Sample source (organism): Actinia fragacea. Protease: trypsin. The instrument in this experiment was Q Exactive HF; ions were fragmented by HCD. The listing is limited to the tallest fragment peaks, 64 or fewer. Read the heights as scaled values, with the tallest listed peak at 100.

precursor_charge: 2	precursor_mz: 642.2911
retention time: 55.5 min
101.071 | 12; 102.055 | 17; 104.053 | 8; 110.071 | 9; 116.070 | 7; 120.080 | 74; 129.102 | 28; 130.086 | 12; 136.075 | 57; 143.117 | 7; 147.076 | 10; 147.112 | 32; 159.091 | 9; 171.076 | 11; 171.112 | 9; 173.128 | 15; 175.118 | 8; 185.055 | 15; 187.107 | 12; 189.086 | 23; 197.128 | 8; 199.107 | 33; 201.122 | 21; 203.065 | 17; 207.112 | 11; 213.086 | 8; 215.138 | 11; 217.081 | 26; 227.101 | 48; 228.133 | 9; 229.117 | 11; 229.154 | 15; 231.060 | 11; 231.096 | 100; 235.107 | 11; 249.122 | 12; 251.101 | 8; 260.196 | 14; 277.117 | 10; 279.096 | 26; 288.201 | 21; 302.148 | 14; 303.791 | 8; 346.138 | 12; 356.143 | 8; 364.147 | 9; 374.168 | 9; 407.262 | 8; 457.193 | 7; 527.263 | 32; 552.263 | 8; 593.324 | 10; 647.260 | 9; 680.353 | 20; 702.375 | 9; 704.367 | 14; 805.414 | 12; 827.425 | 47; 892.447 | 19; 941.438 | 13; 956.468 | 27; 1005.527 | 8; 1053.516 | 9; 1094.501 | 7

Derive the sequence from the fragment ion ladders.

The precursor's neutral mass is 1282.568 Da, given m/z 642.2911 and charge 2+.

We read the y series from the C-terminus, starting from water plus a proton (19.018):
y1 147.112: +128.094 = K
y2 260.196: +113.084 = L/I
y3 407.262: +147.066 = F
y 593.324: +186.062 = a mass that would fit W, or A + D, or E + G
y 680.353: +87.029 = S
y 827.425: +147.072 = F
y 956.468: +129.043 = E
y 1053.516: +97.048 = P
Intact peptide (MH+) less the final y ion: 230.06 = perhaps D + D

The steps fix [230.06]PEFS[186.062]FLK, where a mass stands for residues that they leave open. Leu and Ile weigh the same, so both are written L.

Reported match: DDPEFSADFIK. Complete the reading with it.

230.06: DD, 230.054 by calculation
186.062: AD, 186.064 by calculation
Peptide mass: 1282.572 Da (calculated).

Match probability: 99%
Identified fragments: imm. F 120.080 | y7+ 827.425 | y9++ 527.263 | y1+ 147.112 | y1-H2O+ 129.102 | y8+ 956.468 | y6+ 680.353 | imm. E 102.055 | a2+ 203.065 | y2+ 260.196 | y1-NH3+ 130.086 | int. EFS-H2O 346.138 | b2+ 231.060 | y5+ 593.324 | int. PEFSAD 647.260 | int. EFS 364.147 | y9+ 1053.516 | int. PEF 374.168 | y3+ 407.262